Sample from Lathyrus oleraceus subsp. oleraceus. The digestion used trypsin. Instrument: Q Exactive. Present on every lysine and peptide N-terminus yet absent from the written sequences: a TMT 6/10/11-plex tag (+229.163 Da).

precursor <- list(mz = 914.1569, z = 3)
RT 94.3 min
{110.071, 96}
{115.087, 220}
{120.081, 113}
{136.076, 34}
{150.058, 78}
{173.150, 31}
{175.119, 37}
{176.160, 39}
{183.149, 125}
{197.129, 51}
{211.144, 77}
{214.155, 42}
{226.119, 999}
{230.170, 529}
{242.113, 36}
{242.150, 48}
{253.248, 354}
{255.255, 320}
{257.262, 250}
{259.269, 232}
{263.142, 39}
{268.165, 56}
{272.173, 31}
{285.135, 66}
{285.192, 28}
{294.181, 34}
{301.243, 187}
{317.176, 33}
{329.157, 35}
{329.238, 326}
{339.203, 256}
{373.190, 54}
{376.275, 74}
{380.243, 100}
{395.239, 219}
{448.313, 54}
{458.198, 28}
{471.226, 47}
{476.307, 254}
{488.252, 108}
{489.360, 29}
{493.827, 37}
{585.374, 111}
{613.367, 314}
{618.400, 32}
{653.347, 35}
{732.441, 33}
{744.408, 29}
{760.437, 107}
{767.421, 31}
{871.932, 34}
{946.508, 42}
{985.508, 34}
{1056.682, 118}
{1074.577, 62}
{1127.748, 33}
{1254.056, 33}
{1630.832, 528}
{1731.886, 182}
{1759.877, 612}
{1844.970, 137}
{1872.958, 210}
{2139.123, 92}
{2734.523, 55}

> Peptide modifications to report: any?
Modifications to report: none.

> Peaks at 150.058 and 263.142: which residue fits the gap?
The observed gap, 113.084, agrees with the residue mass of leucine or isoleucine (L/I), 113.084.

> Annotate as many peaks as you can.
110.071 imm H, 120.081 imm F, 150.058 y1, 230.170 intact tag, 263.142 y2, 268.165 int. PLG, 301.243 a1, 329.157 int. DRG, 329.238 b1, 339.203 int. IPQ, 373.190 y3-H2O, 448.313 a2, 458.198 int. RGDE, 471.226 y4-NH3, 476.307 b2, 488.252 y4, 585.374 a3, 613.367 b3, 732.441 a4, 760.437 b4, 871.932 b12-NH3²⁺, 946.508 b5, 985.508 b14²⁺, 1074.577 b6, 1630.832 b11, 1731.886 a12, 1759.877 b12, 1844.970 a13, 1872.958 b13

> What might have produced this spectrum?
* VFHFWQIDRGDELPLGIPQLM - high, 99%

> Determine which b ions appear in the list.
b1, b2, b3, b4, b5, b6, b11, b12, b13 and b14.

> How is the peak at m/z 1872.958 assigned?
m/z 1872.958 is due to b13, that is, the first 13 residues (VFHFWQIDRGDEL), charge 1+.

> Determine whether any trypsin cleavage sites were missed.
1 in total, after R9.

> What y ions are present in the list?
y1, y2 and y4.